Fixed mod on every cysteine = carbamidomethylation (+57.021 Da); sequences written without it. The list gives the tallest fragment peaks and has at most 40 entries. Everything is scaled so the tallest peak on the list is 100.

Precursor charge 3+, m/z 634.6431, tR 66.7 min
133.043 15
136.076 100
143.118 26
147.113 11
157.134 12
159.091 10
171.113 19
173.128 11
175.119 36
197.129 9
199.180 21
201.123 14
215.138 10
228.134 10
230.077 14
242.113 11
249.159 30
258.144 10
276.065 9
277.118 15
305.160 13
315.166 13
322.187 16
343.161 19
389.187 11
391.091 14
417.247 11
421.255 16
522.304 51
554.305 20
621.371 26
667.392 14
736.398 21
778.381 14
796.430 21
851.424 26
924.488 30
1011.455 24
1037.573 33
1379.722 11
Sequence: MKEIFEICDDVTVFR
Match confidence: 99%
Runners-up: none close
Modifications: only the fixed ones
Molecular formula: C84H132N20O26S2
Monoisotopic mass: 1900.9063 Da
Protein's organism: Escherichia coli
Interpreted peaks:
133.043 15 immonium C(cam)
136.076 100 unknown
143.118 26 unknown
147.113 11 unknown
157.134 12 unknown
159.091 10 unknown
171.113 19 unknown
173.128 11 unknown
175.119 36 y1
197.129 9 unknown
199.180 21 unknown
201.123 14 unknown
215.138 10 unknown
228.134 10 unknown
230.077 14 unknown
242.113 11 unknown
249.159 30 unknown
258.144 10 unknown
276.065 9 unknown
277.118 15 unknown
305.160 13 y2-NH3
315.166 13 unknown
322.187 16 y2
343.161 19 unknown
389.187 11 b3
391.091 14 internal-CDD
417.247 11 unknown
421.255 16 y3
522.304 51 y4
554.305 20 unknown
621.371 26 y5
667.392 14 unknown
736.398 21 y6
778.381 14 b6
796.430 21 unknown
851.424 26 y7
924.488 30 unknown
1011.455 24 y8
1037.573 33 unknown
1379.722 11 unknown

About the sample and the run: Species of origin: Escherichia coli. The digest was prepared with trypsin. Fragmentation: HCD; instrument: Q Exactive.